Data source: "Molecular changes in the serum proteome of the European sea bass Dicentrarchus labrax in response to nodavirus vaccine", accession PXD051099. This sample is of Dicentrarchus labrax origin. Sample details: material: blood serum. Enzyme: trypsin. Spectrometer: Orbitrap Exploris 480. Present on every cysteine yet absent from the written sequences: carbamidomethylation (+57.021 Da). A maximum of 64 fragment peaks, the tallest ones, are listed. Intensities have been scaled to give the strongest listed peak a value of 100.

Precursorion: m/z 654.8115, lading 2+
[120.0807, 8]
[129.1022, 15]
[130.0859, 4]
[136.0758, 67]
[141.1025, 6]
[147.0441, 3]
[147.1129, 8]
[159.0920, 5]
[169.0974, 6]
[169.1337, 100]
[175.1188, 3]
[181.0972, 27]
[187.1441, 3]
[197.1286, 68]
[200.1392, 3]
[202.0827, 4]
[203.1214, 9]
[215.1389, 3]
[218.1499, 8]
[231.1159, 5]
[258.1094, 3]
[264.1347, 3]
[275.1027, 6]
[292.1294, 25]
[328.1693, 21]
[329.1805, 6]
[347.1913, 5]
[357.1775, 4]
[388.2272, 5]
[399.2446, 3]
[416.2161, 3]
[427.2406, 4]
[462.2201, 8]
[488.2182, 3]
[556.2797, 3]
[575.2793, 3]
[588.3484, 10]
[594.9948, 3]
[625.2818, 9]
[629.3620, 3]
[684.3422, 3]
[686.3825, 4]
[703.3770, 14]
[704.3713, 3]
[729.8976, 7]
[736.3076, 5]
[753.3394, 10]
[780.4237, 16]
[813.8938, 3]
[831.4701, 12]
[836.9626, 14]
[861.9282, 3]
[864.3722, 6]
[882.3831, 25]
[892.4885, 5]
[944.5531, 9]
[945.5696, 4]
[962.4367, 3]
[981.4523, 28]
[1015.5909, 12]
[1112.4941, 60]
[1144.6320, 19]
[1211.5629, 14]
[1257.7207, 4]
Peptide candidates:
#1 PVMVEQYDEAK (99%)
Modifications: none
Molecular formula: C57H89N13O20S
Error: +1.3 ppm
Explained intensity: 69%
Bonds covered: 10 of 10
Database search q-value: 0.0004
Peak identities:
- 147.1129: y1
- 218.1499: y2
- 347.1913: y3
- 462.2201: y4
- 625.2818: y5
- 753.3394: y6
- 882.3831: y7
- 981.4523: y8
- 1112.4941: y9
- 1211.5629: y10
- 197.1286: b2
- 328.1693: b3
- 427.2406: b4
- 556.2797: b5
- 684.3422: b6
- 962.4367: b8
- 129.1022: y1-H2O
- 130.0859: y1-NH3
- 200.1392: y2-H2O
- 329.1805: y3-H2O
- 864.3722: y7-H2O
- 169.1337: a2
- 399.2446: a4
- 203.1214: int VM-CO
- 231.1159: int VM
- 258.1094: int EQ
- 264.1347: int QY-CO
- 292.1294: int QY
- 357.1775: int VEQ
- 488.2182: int MVEQ
- 136.0758: immonium Y